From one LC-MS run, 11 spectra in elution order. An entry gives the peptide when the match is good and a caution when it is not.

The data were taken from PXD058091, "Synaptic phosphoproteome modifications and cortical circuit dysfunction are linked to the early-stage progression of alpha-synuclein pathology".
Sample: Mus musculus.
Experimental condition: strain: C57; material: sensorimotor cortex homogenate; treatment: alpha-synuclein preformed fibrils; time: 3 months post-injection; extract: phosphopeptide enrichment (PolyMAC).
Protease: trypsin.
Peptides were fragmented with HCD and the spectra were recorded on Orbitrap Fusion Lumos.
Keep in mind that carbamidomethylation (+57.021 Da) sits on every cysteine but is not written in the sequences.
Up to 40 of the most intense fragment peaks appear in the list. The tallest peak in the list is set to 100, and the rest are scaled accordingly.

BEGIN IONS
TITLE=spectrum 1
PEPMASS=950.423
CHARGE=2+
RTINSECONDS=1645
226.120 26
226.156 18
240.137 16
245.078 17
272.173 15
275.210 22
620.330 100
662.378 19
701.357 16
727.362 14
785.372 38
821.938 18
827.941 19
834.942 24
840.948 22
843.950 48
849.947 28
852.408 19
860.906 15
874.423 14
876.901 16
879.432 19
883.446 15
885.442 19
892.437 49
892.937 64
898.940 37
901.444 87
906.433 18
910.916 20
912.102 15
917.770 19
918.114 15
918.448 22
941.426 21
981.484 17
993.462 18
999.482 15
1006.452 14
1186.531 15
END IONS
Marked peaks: no assignments
Putative peptide: unknown

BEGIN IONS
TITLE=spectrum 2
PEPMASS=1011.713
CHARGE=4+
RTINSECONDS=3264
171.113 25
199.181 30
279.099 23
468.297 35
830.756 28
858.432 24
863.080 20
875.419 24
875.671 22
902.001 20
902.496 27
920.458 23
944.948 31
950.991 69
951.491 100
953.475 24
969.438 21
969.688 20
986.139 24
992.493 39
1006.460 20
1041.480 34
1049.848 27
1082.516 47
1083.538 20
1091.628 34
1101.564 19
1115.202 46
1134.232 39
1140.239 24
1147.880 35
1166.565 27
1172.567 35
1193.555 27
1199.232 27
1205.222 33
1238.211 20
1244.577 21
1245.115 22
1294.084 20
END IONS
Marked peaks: 992.493 -> y17-H3PO4++; 1172.567 -> b11; 1041.480 -> y17++; 199.181 -> a2; 1193.555 -> y21-H3PO4++; 858.432 -> y7
Putative peptide: IISANGCKVDNSSLTGESEPQTRS(+79.97)PDFTNENPLETR
Posterior probability: 0.40
Alternatives: IISANGCKVDNSSLTGESEPQTRSPDFT(+79.97)NENPLETR - 0.15

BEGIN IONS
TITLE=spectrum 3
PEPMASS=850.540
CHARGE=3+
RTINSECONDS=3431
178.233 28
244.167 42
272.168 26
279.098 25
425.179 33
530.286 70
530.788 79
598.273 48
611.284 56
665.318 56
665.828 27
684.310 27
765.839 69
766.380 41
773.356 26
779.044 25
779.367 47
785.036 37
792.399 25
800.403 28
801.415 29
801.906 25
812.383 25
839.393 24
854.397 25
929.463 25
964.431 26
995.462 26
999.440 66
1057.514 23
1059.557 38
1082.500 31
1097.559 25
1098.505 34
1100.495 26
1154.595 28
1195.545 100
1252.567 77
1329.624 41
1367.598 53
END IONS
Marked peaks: no assignments
Putative peptide: unassigned

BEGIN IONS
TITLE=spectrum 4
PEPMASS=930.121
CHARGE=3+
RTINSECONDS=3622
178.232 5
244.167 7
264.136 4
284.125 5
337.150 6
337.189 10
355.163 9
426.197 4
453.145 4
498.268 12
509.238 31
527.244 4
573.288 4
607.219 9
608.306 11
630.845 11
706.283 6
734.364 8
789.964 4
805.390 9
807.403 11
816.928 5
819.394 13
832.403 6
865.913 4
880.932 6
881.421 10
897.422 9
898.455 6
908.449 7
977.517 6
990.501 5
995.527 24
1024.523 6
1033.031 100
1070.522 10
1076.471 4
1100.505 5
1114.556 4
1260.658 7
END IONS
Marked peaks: 1033.031 -> y22++; 995.527 -> y9; 498.268 -> y9++; 807.403 -> y17-H2O++; 630.845 -> y12++; 337.189 -> PPAA internal; 607.219 -> b6-H2O; 355.163 -> b4-H3PO4; 1260.658 -> y12; 706.283 -> b7-H2O; 977.517 -> y9-H2O; 1024.523 -> y22-NH3++; 284.125 -> b3-H3PO4; 453.145 -> b4; 527.244 -> b6-H3PO4; 426.197 -> b5-H3PO4
Putative peptide: (+42.01)-SAT(+79.97)AATVPPAAPAGEGGPPAPPPNLTSNR
Posterior probability: 0.50
Alternatives: (+42.01)-S(+79.97)ATAATVPPAAPAGEGGPPAPPPNLTSNR - 0.40
Protein's organism: Mus musculus

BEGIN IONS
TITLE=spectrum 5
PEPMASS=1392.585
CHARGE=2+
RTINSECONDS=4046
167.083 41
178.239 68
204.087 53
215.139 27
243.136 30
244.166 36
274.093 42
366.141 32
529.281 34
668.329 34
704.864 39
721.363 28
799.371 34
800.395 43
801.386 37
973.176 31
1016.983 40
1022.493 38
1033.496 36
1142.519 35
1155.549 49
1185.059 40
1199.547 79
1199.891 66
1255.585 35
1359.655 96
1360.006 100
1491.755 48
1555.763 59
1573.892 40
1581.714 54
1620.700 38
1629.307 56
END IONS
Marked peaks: no assignments
Putative peptide: no reliable match

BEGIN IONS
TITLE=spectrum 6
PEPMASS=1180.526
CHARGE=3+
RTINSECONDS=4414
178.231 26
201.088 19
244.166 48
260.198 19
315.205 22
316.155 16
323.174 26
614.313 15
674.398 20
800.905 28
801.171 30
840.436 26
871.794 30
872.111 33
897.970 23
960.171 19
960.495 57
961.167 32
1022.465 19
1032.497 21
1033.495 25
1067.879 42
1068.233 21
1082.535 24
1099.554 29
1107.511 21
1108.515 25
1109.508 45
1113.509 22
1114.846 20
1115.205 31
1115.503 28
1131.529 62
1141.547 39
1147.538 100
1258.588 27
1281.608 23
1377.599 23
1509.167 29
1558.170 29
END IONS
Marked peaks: no assignments
Putative peptide: unknown

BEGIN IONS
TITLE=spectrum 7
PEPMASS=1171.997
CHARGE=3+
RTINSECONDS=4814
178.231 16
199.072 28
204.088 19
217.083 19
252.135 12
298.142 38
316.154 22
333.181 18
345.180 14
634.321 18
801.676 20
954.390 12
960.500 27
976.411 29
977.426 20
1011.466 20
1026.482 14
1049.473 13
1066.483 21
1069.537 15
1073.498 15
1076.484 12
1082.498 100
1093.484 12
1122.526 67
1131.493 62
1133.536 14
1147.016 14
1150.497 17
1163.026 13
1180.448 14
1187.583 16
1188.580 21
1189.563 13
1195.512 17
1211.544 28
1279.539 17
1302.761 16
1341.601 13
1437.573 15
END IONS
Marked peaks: no assignments
Putative peptide: not identified

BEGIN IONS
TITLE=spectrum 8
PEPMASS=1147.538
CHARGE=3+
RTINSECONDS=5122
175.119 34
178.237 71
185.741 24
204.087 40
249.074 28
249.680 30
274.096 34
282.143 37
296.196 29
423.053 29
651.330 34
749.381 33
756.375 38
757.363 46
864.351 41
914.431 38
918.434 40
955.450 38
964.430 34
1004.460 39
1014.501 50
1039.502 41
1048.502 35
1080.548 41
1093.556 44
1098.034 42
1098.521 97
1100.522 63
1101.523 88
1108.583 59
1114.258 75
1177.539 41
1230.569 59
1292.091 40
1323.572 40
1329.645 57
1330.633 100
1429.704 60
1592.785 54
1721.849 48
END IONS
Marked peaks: no assignments
Putative peptide: not identified

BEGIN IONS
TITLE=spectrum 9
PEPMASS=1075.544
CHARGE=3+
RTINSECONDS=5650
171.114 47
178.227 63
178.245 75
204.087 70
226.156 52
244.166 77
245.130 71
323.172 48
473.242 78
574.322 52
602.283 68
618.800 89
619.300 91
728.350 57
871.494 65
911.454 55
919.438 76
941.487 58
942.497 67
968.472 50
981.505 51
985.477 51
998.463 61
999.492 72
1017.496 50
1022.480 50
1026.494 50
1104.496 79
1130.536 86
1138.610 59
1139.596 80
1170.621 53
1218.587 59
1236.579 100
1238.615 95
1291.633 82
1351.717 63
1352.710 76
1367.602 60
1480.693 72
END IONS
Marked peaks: no assignments
Putative peptide: no confident match

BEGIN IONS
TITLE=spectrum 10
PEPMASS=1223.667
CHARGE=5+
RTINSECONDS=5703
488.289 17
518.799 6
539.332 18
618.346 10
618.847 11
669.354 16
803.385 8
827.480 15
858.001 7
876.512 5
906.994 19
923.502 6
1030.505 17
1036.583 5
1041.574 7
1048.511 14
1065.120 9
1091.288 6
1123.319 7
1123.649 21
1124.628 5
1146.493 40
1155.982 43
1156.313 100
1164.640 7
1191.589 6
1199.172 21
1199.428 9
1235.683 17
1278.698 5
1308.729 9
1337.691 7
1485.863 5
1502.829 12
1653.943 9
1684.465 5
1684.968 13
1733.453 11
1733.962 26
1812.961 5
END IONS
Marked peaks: no assignments
Putative peptide: not identified

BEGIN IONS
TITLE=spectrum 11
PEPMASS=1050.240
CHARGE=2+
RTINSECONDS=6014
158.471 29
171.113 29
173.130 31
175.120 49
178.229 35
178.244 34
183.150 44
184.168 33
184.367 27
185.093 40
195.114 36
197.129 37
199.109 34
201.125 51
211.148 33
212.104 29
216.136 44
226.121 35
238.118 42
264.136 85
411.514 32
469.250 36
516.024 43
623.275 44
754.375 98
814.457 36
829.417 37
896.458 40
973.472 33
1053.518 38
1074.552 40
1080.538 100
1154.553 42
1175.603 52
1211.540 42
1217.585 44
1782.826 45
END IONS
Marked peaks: no assignments
Putative peptide: not identified